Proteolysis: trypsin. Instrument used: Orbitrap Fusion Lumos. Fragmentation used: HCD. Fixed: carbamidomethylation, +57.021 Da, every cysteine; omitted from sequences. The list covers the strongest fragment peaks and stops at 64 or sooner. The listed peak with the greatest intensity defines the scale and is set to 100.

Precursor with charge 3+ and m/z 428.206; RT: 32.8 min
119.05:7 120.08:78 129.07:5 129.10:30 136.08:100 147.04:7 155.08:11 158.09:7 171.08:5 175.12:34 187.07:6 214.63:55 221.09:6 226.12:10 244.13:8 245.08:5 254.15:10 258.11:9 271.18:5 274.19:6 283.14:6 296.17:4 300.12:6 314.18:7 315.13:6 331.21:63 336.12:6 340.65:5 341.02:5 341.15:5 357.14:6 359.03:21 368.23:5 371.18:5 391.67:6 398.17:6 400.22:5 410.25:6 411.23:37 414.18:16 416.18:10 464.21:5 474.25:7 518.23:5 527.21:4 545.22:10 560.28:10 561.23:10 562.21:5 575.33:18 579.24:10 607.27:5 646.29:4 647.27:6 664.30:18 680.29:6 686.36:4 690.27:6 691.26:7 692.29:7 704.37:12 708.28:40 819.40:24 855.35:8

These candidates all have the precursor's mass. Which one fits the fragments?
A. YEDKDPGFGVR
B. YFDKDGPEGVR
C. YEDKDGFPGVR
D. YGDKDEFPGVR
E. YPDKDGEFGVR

D.

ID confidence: near certain
Assignments: 136.08 = immonium Y, 120.08 = immonium F, 331.21 = y3, 214.63 = y4++, 708.28 = b6, 411.23 = y4-NH3, 175.12 = y1, 819.40 = y7, 575.33 = y5, 704.37 = y6, 155.08 = internal PG, 560.28 = y10++, 416.18 = internal GDKD, 254.15 = internal PGV, 579.24 = b5, 561.23 = b5-H2O, 244.13 = internal DK, 855.35 = b7, 314.18 = y3-NH3, 474.25 = y8++, 158.09 = y1-NH3, 691.26 = b6-NH3, 690.27 = b6-H2O, 410.25 = y4-H2O, 274.19 = y2, 221.09 = b2, 336.12 = b3, 680.29 = a6, 245.08 = internal DE, 562.21 = b5-NH3, 464.21 = b4, 686.36 = y6-H2O